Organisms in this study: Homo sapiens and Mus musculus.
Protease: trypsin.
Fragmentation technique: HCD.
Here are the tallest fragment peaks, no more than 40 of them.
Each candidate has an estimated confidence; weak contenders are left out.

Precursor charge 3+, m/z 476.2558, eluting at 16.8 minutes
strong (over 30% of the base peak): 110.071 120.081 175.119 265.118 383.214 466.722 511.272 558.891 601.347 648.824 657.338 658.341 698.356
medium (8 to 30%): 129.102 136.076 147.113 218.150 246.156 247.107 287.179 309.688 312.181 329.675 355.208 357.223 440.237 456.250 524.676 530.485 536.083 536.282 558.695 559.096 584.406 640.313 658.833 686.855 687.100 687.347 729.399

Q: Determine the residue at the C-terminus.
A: Lysine, i.e. K.

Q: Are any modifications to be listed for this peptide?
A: No, nothing to report.

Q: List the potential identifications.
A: {"LSRPFQNQTHAK": "near certain, 99%"}

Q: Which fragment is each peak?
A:
- imm. H, 110.07
- imm. F, 120.08
- y1-H2O, 129.10
- y1, 147.11
- y2, 218.15
- y3, 355.21
- b3, 357.22
- b5, 601.35
- y11-NH3^2+, 648.82
- y11^2+, 657.34
- y6, 698.36
- b6, 729.40

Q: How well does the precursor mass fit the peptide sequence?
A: The m/z calculates to 476.2565, so the error is -1.5 ppm.

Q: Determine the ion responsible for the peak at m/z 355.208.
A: At m/z 355.208 the ion is y3, which denotes the last 3 residues (HAK), charge 1+.

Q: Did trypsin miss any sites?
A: Zero.